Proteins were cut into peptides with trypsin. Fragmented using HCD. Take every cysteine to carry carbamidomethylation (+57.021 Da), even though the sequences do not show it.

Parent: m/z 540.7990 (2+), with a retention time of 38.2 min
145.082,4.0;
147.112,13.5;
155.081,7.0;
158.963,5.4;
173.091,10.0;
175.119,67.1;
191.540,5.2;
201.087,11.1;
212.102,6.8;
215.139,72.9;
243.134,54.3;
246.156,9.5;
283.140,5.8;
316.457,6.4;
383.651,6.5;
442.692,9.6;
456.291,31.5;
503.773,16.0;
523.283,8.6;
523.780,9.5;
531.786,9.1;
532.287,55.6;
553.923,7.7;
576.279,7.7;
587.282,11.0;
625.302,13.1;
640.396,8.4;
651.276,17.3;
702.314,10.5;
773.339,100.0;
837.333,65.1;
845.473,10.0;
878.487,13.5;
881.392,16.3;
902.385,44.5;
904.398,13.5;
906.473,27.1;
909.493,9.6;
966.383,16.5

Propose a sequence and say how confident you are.
1) GPGAGREPAIR | firm, 99%

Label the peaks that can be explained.
155.08 → b2
175.12 → y1
212.10 → b3
283.14 → b4
456.29 → y4
503.77 → y10-NH3++
531.79 → p-H2O++
532.29 → p-NH3++
625.30 → b7
878.49 → a10
906.47 → b10
909.49 → y9-NH3

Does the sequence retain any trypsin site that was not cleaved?
The missed-cleavage count is 1, with no cut after R6.

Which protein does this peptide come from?
Small ribosomal subunit protein uS11 (rpsK, Q6MJ34, Bdellovibrio bacteriovorus), residues 89 to 99.

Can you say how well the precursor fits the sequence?
m/z calculated: 540.7991. Resulting error: -0.1 ppm.